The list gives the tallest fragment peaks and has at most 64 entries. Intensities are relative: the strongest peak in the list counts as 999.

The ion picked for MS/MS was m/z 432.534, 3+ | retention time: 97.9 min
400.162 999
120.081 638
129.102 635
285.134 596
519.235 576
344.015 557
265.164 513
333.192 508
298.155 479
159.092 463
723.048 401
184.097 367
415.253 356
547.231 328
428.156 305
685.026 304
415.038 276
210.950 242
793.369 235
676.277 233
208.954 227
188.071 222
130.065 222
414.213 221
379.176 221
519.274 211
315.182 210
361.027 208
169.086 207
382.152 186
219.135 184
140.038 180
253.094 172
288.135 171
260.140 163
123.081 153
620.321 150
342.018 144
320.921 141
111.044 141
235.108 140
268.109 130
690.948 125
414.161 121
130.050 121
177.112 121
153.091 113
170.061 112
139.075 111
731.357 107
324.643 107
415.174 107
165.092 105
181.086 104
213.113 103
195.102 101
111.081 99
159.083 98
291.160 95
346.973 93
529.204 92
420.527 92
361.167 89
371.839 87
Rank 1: FHDFETWKW (0.99)
Modified residues: none
Molecular formula: C65H78N14O15
Explained intensity: 36%
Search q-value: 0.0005
Protein's organism: Homo sapiens
Matched peaks: 120.081 [imm(F)] | 159.092 [imm(W)] | 260.140 [y3^2] | 285.134 [b2] | 315.182 [y2-H2O] | 333.192 [y2] | 382.152 [b3-H2O] | 400.162 [b3] | 519.235 [a4] | 519.274 [y3] | 529.204 [int. HDFE] | 547.231 [b4] | 620.321 [y4] | 676.277 [b5] | 731.357 [y5-H2O]

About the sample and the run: Sample source (organism): Homo sapiens. Conditions of this sample: material: primary tumor tissue (colon); clinical group: colorectal adenocarcinoma; extract: HLA class I peptides (W6/32 immunoprecipitation). The spectra come from peptides that were not subjected to protease digestion. The spectra were recorded on Orbitrap Ascend.